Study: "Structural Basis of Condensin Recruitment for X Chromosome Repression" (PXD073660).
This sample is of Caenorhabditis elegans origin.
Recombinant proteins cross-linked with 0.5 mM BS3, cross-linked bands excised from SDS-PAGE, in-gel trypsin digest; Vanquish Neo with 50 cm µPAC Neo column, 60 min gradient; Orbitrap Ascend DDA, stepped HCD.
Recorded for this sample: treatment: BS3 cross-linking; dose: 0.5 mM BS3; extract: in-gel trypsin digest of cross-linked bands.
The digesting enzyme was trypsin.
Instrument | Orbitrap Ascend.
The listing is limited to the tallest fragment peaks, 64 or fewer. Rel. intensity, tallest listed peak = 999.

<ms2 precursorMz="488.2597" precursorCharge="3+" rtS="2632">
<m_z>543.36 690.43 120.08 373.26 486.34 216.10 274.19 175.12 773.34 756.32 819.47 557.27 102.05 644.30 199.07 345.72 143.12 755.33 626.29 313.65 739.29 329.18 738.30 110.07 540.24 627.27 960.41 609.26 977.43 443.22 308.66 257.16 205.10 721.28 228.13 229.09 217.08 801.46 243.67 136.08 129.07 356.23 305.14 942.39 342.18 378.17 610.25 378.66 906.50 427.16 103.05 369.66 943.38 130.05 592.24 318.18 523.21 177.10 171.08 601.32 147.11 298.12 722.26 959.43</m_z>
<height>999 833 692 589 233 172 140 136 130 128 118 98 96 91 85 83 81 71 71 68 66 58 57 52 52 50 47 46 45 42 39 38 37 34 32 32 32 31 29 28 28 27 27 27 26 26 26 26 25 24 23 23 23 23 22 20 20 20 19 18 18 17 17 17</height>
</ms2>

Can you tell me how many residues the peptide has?
The peptide is 13 residues long.

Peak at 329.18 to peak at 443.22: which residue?
The separation is 114.04, consistent with asparagine (N) at residue mass 114.04.

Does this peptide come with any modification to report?
No, nothing to report.

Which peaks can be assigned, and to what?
{"175.12": "y1 +R", "274.19": "y2 +V", "373.26": "y3 +V", "486.34": "y4 +I", "243.67": "y4++", "543.36": "y5 +G", "690.43": "y6 +F", "345.72": "y6++", "819.47": "y7 +E", "906.50": "y8 +S", "216.10": "b2 +TN", "329.18": "b3 +I", "443.22": "b4 +N", "557.27": "b5 +N", "644.30": "b6 +S", "773.34": "b7 +E", "977.43": "b9 +FG", "257.16": "y2-NH3", "356.23": "y3-NH3", "801.46": "y7-H2O", "199.07": "b2-NH3", "540.24": "b5-NH3", "626.29": "b6-H2O", "627.27": "b6-NH3", "755.33": "b7-H2O", "756.32": "b7-NH3", "959.43": "b9-H2O", "960.41": "b9-NH3", "177.10": "int. FG-CO", "205.10": "int. FG", "217.08": "int. SE", "228.13": "int. NI", "229.09": "int. NN", "318.18": "int. FGI", "342.18": "int. NIN", "102.05": "imm E", "120.08": "imm F"}

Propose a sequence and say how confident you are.
TNINNSEFGIVVR
Est. probability: 99%

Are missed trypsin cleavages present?
No, none.

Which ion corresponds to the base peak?
m/z 543.36 = y5; the last 5 residues (GIVVR), charge 1+.

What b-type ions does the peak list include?
b2, b3, b4, b5, b6, b7 and b9.